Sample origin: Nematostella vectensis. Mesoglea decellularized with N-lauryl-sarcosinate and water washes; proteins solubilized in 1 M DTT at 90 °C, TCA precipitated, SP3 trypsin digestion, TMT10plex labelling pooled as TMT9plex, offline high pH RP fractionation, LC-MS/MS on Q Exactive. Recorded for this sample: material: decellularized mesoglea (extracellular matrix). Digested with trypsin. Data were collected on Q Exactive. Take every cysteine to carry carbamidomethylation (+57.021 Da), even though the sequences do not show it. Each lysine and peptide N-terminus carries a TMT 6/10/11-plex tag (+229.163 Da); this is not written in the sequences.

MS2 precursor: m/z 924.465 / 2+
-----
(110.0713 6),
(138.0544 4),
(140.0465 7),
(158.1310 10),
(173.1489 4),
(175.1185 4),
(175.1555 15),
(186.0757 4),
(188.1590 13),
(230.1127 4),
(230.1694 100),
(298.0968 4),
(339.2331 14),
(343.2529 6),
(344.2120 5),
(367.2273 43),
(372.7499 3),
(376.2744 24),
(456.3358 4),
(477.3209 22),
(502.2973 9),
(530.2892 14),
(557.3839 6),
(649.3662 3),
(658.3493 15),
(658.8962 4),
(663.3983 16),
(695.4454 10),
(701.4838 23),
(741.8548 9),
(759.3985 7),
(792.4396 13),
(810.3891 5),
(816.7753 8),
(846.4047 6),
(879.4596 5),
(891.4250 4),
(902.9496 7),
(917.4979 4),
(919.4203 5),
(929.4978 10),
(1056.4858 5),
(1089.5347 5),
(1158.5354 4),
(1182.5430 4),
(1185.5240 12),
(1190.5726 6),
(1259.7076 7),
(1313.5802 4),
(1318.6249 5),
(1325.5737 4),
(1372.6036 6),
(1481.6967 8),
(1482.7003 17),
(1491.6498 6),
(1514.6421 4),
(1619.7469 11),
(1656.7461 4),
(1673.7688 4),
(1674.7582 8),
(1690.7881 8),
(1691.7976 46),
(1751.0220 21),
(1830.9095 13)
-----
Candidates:
1. HYQTCHEWTK: 99%
Formula: C77[13C]8H124N20[15N]2O22S | Theoretical neutral mass: 1846.9190 Da | Explained intensity: 50% | Bond coverage: 9 of 9 | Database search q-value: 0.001 | Protein: Uncharacterized protein (NEMVEDRAFT_v1g245862, A7SKF1) | Position in protein: 18-27 | Measured neutral mass: 1846.915 Da
Ion assignments:
-----
(110.0713 6) <immonium H>,
(138.0544 4) <unknown>,
(140.0465 7) <unknown>,
(158.1310 10) <unknown>,
(173.1489 4) <unknown>,
(175.1185 4) <unknown>,
(175.1555 15) <unknown>,
(186.0757 4) <unknown>,
(188.1590 13) <unknown>,
(230.1127 4) <unknown>,
(230.1694 100) <intact tag>,
(298.0968 4) <unknown>,
(339.2331 14) <a1>,
(343.2529 6) <unknown>,
(344.2120 5) <unknown>,
(367.2273 43) <b1>,
(372.7499 3) <unknown>,
(376.2744 24) <y1>,
(456.3358 4) <unknown>,
(477.3209 22) <y2>,
(502.2973 9) <a2>,
(530.2892 14) <b2>,
(557.3839 6) <unknown>,
(649.3662 3) <unknown>,
(658.3493 15) <b3>,
(658.8962 4) <unknown>,
(663.3983 16) <y3>,
(695.4454 10) <unknown>,
(701.4838 23) <unknown>,
(741.8548 9) <unknown>,
(759.3985 7) <b4>,
(792.4396 13) <y4>,
(810.3891 5) <unknown>,
(816.7753 8) <unknown>,
(846.4047 6) <unknown>,
(879.4596 5) <unknown>,
(891.4250 4) <a5>,
(902.9496 7) <unknown>,
(917.4979 4) <unknown>,
(919.4203 5) <b5>,
(929.4978 10) <y5>,
(1056.4858 5) <b6>,
(1089.5347 5) <y6>,
(1158.5354 4) <unknown>,
(1182.5430 4) <unknown>,
(1185.5240 12) <b7>,
(1190.5726 6) <y7>,
(1259.7076 7) <unknown>,
(1313.5802 4) <unknown>,
(1318.6249 5) <y8>,
(1325.5737 4) <unknown>,
(1372.6036 6) <unknown>,
(1481.6967 8) <y9>,
(1482.7003 17) <unknown>,
(1491.6498 6) <unknown>,
(1514.6421 4) <unknown>,
(1619.7469 11) <unknown>,
(1656.7461 4) <unknown>,
(1673.7688 4) <unknown>,
(1674.7582 8) <unknown>,
(1690.7881 8) <unknown>,
(1691.7976 46) <unknown>,
(1751.0220 21) <unknown>,
(1830.9095 13) <unknown>
-----